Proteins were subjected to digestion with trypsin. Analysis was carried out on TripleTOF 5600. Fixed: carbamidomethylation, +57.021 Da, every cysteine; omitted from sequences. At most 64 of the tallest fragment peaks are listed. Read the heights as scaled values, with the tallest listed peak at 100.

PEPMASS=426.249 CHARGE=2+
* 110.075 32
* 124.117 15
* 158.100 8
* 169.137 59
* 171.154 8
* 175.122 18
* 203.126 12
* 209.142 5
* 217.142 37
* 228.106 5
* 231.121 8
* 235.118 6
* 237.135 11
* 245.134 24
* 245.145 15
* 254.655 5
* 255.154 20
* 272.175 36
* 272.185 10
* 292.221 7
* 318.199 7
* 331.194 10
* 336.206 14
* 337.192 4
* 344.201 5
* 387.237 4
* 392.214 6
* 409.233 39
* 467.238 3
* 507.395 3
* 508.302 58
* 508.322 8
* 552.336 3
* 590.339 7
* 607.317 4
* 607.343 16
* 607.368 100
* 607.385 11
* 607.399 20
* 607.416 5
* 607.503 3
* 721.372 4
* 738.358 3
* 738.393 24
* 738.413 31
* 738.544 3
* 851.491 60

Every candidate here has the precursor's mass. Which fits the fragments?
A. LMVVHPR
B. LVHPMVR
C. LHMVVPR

LMVVHPR, labeled A. How many b and y ions match? 8 for A, 1 for B and 2 for C.

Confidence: 0.99
Assigned peaks: 175.122 (y1), 217.142 (a2), 245.134 (b2), 254.655 (y4++), 272.175 (y2), 336.206 (internal VVH), 344.201 (b3), 409.233 (y3), 508.302 (y4), 590.339 (y5-NH3), 607.368 (y5), 738.413 (y6)